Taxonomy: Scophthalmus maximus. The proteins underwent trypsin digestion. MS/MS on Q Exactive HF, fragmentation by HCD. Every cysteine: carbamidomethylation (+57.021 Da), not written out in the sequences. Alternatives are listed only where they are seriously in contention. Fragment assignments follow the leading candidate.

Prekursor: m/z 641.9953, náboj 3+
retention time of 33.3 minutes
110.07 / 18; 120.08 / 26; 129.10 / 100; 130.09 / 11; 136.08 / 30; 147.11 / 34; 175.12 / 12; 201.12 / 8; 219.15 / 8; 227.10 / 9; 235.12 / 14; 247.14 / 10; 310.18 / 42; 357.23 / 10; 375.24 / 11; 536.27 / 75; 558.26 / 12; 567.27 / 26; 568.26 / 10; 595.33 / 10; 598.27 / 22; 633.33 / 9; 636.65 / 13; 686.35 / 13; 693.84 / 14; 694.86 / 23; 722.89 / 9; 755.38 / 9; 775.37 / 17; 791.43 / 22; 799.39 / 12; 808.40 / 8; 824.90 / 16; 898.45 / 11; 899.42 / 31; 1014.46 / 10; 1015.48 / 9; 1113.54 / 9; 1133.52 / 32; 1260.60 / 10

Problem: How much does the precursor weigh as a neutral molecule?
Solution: 1922.964 Da, which is the difference m/z − 1.00728 multiplied by 3.

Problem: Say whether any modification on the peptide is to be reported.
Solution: No, none to report.

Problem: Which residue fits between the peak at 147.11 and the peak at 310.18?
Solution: That is a gap of 163.07, so it matches tyrosine (Y) (residue mass 163.06).

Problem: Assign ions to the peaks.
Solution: y1 147.11, y2 310.18, y4 536.27, y7 899.42, y9 1133.52, y9^2 567.27, y12^2 693.84, y13^2 775.37, y14^2 824.90, y15^2 898.45, b3 375.24, b5 595.33, b12^2 694.86, y1-H2O 129.10, y1-NH3 130.09, y9-H2O^2 558.26, b3-H2O 357.23, b12-NH3^2 686.35, b14-NH3^2 799.39, int. FV-CO 219.15, int. PE 227.10, int. PH 235.12, int. FV 247.14, int. PHTFD 598.27, Imm-H 110.07, Imm-F 120.08, Imm-Y 136.08

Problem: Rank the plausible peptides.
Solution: KFVYGPVPHTFDPEYK
Conf.: 99%

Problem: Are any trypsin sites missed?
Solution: 1, namely after K1.

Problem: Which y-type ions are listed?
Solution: y1, y2, y4, y7, y9, y12, y13, y14 and y15.